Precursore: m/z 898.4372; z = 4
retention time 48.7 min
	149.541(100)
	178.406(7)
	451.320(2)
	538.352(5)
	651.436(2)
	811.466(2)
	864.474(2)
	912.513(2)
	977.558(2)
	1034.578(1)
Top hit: [TMTpro]-TLGSSNLGSSEM[Oxidation]LLSEM[Oxidation]TC[Carbamidomethyl]ESQTC[Carbamidomethyl]LSK[TMTpro]
Confidence in the match: 0.90
Next best: none
PTMs: a TMTpro tag on the N-terminus, oxidation on M12, oxidation on M17, carbamidomethylation on C19, carbamidomethylation on C24 and a TMTpro tag on K27
Matched intensity: 14%
From protein: NEDD4-binding protein 2 (N4BP2, Q86UW6)
Residues: 940-966
Taxon: Homo sapiens
Stretches of unproven order: T1-N6, S9-Q22
Ion assignments: 451.320 y1 | 538.352 y2 | 651.436 y3 | 811.466 y4 | 864.474 b6 | 912.513 y5 | 977.558 b7 | 1034.578 b8

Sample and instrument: organism=Homo sapiens. The study tests whether degrading MDM2 (KTX-049, KT-253) activates p53 more potently than inhibiting it (DS-3032) in Merkel cell carcinoma. In this dataset, virus-positive MCC cell lines MKL-1 and WaGa were treated in triplicate with DMSO, KTX-049 or DS-3032 for 1 or 24 h. Their proteomes were profiled by TMT multiplexing, with each run being one fraction of a cell-line plex. Enzymatic digestion was performed using trypsin. Instrument = Orbitrap Fusion Lumos; fragmentation = HCD.